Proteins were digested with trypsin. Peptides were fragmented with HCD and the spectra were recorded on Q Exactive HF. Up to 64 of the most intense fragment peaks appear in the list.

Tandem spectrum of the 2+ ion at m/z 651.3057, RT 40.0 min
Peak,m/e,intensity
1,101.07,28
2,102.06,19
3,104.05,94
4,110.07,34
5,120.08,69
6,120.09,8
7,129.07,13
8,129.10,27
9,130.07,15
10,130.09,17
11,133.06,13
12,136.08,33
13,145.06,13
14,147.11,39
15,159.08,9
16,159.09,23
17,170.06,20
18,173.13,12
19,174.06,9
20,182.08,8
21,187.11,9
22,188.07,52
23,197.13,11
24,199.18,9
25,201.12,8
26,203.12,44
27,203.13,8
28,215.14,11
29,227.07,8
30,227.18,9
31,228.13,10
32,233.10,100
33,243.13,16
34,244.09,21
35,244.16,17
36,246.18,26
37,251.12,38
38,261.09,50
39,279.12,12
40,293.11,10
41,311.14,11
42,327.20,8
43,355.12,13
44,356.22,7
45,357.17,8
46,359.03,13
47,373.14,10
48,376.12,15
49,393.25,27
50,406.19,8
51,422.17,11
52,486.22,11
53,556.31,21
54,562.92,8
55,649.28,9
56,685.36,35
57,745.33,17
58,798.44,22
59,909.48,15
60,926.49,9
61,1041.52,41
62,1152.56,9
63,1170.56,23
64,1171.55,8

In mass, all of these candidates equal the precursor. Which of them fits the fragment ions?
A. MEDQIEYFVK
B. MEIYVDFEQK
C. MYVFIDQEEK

Selected: A, MEDQIEYFVK. Series b and y, matched ions: 11 for A, 4 for B and 2 for C.

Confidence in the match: almost certain
Fragment matches: 147.11 = y(1) | 246.18 = y(2) | 393.25 = y(3) | 556.31 = y(4) | 685.36 = y(5) | 798.44 = y(6) | 926.49 = y(7) | 1041.52 = y(8) | 1170.56 = y(9) | 261.09 = b(2) | 376.12 = b(3) | 129.10 = y(1)-H2O | 130.09 = y(1)-NH3 | 909.48 = y(7)-NH3 | 1152.56 = y(9)-H2O | 233.10 = a(2) | 215.14 = int IE-CO | 243.13 = int IE | 244.09 = int DQ | 293.11 = int EY | 311.14 = int YF | 355.12 = int EDQ-H2O | 357.17 = int DQI | 373.14 = int EDQ | 406.19 = int IEY | 486.22 = int EDQI | 101.07 = imm(Q) | 102.06 = imm(E) | 104.05 = imm(M) | 120.08 = imm(F) | 136.08 = imm(Y)